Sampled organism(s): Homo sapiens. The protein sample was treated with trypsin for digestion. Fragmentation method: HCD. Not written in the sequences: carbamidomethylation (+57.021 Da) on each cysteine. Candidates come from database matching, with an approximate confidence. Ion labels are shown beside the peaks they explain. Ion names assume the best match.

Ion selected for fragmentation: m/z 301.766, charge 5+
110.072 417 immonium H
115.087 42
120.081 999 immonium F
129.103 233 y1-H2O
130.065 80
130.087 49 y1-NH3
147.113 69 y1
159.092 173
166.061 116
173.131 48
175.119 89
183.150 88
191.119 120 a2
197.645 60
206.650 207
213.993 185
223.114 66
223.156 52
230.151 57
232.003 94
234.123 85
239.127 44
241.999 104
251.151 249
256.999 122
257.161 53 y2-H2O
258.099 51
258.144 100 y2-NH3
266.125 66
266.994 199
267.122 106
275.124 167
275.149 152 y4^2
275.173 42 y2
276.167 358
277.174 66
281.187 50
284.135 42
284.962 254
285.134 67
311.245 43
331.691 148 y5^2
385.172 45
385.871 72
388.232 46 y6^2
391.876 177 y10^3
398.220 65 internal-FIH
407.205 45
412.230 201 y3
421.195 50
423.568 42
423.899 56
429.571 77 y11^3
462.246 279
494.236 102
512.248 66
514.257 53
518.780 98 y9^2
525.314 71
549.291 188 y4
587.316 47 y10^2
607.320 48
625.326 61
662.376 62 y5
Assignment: AFIHSSSLIHHQK
Match confidence: near certain
Matched intensity: 43%; From protein: Zinc finger protein 302 (ZNF302, Q9NR11); Position in protein: 400-412; Taxon: Homo sapiens; Neutral mass: 1503.794 Da; Order not shown by the fragments: A1-F2